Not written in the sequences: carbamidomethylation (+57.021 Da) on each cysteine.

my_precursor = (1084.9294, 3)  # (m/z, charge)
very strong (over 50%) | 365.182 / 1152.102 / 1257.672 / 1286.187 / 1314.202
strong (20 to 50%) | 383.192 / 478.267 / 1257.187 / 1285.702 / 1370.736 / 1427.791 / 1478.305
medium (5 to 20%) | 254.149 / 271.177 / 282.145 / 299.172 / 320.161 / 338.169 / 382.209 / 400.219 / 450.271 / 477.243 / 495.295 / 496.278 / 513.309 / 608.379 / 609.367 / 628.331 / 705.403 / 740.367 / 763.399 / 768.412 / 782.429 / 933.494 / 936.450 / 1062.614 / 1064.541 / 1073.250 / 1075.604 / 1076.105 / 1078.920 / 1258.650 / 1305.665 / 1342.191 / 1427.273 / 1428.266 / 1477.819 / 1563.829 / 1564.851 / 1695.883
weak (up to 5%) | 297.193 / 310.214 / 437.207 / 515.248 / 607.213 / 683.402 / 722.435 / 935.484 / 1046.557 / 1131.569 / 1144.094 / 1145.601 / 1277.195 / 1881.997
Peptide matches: not identified
Precursor neutral mass: 3251.766 Da

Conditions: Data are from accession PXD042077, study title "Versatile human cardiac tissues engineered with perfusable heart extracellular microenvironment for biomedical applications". Species of origin: Sus scrofa domesticus. Sample conditions: material: decellularized heart extracellular matrix hydrogel. Protease for the digest: trypsin. Data were collected with HCD fragmentation on Q Exactive HF.